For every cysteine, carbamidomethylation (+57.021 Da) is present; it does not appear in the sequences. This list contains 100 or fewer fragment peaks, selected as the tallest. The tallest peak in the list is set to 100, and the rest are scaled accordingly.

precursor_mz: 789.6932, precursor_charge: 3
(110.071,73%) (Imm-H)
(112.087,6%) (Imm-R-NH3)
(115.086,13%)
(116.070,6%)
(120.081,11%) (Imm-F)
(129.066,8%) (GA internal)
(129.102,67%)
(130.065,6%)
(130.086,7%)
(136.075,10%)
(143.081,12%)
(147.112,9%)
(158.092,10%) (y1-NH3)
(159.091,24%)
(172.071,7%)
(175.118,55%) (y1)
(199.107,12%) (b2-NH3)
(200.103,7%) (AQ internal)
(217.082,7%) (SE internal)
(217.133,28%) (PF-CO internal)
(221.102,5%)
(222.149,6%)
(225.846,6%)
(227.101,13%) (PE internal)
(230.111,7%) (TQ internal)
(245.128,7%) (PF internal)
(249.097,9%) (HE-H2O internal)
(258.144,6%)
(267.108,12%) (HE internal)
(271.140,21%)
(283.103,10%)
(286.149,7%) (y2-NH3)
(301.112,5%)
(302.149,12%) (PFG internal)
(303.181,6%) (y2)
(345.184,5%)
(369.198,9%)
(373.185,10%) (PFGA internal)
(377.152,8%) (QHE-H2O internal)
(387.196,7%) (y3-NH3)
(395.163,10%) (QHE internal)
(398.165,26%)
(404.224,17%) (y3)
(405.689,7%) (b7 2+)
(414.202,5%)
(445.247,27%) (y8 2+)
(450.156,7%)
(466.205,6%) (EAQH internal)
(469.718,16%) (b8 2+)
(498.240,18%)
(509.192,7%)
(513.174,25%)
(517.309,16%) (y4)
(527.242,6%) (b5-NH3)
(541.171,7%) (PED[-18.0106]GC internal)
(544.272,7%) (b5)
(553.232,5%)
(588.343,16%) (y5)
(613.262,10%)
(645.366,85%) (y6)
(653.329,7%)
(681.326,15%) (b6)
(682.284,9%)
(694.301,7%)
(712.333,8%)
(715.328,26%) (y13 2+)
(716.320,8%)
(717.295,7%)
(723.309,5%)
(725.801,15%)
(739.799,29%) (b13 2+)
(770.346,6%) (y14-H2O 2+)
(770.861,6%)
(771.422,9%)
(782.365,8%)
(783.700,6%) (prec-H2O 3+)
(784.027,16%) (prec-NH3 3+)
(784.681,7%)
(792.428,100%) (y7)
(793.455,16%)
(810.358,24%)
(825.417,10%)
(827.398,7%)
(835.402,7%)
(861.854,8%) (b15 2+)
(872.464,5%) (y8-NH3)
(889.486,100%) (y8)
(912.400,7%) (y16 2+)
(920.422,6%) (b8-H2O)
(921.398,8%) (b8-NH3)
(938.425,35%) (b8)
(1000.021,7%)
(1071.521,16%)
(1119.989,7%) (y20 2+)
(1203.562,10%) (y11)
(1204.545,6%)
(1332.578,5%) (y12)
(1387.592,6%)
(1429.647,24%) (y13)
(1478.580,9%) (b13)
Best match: KSEAQHEQPED[-18.0106]GCPFGALTQR - 75%; or KSEAQHEQPE[-18.0106]DGCPFGALTQR - 10%
The site of the modification is ambiguous.
Organism: Homo sapiens
Precursor neutral mass: 2366.058 Da

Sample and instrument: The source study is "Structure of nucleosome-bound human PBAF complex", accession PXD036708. The biological material was derived from Homo sapiens. Sample conditions: strain: Expi293F; material: purified recombinant PBAF complex bound to acetylated nucleosome; treatment: DSS cross-linking with ADP-BeF3. Digestion: trypsin. How were the spectra acquired? On Q Exactive, using HCD.